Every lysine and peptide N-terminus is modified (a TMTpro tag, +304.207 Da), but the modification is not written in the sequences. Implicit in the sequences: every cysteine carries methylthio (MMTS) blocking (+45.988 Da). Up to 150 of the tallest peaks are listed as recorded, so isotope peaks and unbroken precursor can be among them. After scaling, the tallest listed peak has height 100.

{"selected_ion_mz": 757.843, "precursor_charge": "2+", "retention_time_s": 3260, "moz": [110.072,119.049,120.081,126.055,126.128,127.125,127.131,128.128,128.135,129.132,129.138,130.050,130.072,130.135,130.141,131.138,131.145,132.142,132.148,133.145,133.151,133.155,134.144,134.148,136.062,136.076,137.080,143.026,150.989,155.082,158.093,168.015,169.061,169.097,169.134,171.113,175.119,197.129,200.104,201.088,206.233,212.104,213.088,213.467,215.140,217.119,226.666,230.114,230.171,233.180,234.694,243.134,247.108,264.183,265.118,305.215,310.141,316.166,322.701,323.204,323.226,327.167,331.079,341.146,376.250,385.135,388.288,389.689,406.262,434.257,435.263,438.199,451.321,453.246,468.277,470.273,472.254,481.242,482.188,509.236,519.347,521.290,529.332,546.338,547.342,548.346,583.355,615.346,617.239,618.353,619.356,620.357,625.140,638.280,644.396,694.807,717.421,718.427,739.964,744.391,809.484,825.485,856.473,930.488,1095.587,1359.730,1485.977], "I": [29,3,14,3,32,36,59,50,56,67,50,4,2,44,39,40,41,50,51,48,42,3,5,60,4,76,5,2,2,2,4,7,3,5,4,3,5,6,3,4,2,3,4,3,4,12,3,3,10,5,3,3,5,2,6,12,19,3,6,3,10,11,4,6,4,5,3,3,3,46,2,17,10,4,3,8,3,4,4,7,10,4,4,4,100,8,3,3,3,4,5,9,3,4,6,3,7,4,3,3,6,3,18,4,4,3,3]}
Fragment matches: 126.13 -> tag reporter, 127.13 -> tag reporter, 127.13 -> tag reporter, 128.13 -> tag reporter, 128.14 -> tag reporter, 129.13 -> tag reporter, 129.14 -> tag reporter, 130.14 -> tag reporter, 130.14 -> tag reporter, 131.14 -> tag reporter, 131.15 -> tag reporter, 132.14 -> tag reporter, 132.15 -> tag reporter, 133.15 -> tag reporter, 133.15 -> tag reporter, 133.16 -> tag reporter, 134.14 -> tag reporter, 134.15 -> tag reporter, 136.08 -> imm Y, 137.08 -> imm Y M+1, 168.02 -> y1, 200.10 -> internal QA, 201.09 -> internal AE, 213.09 -> internal PD, 305.22 -> whole tag, 310.14 -> internal PPD, 331.08 -> y2, 341.15 -> internal PDQ, 406.26 -> a1, 434.26 -> b1, 435.26 -> b1 M+1, 438.20 -> internal PPDQ, 509.24 -> internal PPDQA, 519.35 -> a2, 529.33 -> b2-18, 547.34 -> b2, 548.35 -> b2 M+1, 638.28 -> internal PPDQAE, 644.40 -> b3, 856.47 -> b5
Potential peptides:
1. ELPPDQAEYC [firm]
Modifications: only the fixed ones | Molecular formula: C59[13C]7H100N12[15N]2O22S2 | Calculated monoisotopic mass: 1513.6754 Da | Share of listed intensity explained: 78% | Bonds covered: 6 of 9 | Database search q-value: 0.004 | Order not fixed by the main ion series: P4-D5, Q6-E8

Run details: Sample organism: Homo sapiens. Sample conditions: strain: LNCaP; material: nuclear lysate. Digestion enzyme: trypsin. Acquisition details: instrument Orbitrap Exploris 480, fragmentation HCD.